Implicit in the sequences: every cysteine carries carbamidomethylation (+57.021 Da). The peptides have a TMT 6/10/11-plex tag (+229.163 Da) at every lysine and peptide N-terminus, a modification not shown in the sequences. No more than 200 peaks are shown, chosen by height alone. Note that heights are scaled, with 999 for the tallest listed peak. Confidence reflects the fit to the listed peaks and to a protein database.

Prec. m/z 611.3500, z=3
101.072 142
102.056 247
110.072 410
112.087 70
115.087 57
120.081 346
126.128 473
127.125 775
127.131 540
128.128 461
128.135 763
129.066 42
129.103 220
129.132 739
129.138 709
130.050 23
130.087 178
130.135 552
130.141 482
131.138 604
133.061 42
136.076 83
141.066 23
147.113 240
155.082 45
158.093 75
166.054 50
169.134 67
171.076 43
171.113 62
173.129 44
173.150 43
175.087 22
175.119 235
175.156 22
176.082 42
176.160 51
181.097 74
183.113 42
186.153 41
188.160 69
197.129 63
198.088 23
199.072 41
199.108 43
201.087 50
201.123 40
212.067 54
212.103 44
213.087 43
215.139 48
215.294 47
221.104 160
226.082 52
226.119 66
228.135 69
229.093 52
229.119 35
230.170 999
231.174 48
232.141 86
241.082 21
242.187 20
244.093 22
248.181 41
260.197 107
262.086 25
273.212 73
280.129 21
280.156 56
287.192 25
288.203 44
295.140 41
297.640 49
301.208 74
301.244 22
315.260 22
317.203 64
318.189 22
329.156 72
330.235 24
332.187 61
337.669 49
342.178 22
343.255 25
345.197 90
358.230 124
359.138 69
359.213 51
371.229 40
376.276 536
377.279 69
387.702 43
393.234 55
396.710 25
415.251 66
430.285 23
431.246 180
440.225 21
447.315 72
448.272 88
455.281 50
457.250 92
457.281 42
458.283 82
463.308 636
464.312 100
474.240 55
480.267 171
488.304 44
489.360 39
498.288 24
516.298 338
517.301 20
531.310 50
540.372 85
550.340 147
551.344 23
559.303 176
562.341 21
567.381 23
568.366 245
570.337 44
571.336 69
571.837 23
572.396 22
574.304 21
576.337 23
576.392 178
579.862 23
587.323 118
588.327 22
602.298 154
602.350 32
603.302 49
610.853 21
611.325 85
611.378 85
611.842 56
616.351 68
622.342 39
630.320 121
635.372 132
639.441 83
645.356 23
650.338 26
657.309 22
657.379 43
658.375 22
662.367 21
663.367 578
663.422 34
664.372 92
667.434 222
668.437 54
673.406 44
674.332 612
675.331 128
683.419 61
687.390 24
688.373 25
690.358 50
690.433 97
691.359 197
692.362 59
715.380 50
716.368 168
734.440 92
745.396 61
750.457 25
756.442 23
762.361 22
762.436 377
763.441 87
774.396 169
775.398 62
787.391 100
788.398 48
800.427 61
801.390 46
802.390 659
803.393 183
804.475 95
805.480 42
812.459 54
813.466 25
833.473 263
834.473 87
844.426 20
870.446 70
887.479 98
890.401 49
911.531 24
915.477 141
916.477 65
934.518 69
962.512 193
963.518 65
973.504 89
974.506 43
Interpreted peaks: 230.170 cleaved tag, 127.125 tag reporter, 128.135 tag reporter, 129.132 tag reporter, 129.138 tag reporter, 802.390 b5, 463.308 y2, 674.332 b4, 131.138 tag reporter, 130.135 tag reporter, 127.131 tag reporter, 376.276 y1, 130.141 tag reporter, 126.128 tag reporter, 128.128 tag reporter, 803.393 b5 13C, 431.246 b2, 576.392 y3, 559.303 b3, 774.396 a5, 101.072 Q immonium, 915.477 b6, 675.331 b4 13C, 464.312 y2 13C, 887.479 a6, 690.433 y4, 804.475 y5, 377.279 y1 13C, 916.477 b6 13C, 317.203 b1, 775.398 a5 13C, 531.310 a3, 231.174 cleaved tag 13C, 673.406 y4-17, 805.480 y5 13C, 579.862 y8^2, 657.309 b4-17, 342.178 internal LNN
Putative peptide: SNQDQILNNLSK (0.99)
Calculated mass: 1831.0205 Da
Error: +4.2 ppm
Explained intensity: 49%
Cleavages seen: 11 of 11
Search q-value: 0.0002
Protein match: Procollagen C-endopeptidase enhancer 1 (Pcolce, Q61398)
Protein's organism: Mus musculus
Likely co-fragmented peptide: YSPNTQVEILPQGR/3 at m/z 611.00, with 175.119 y1, 232.141 y2, 457.250 y4, 480.267 b2, 570.337 y5, 683.419 y6, 691.359 b4, 812.459 y7, 911.531 y8

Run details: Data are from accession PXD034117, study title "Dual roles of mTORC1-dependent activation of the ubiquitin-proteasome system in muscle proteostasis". Organism(s): Mus musculus. Conditions of this sample: material: skeletal muscle. The protein sample was treated with trypsin for digestion. The experiment used Q Exactive HF as its mass spectrometer.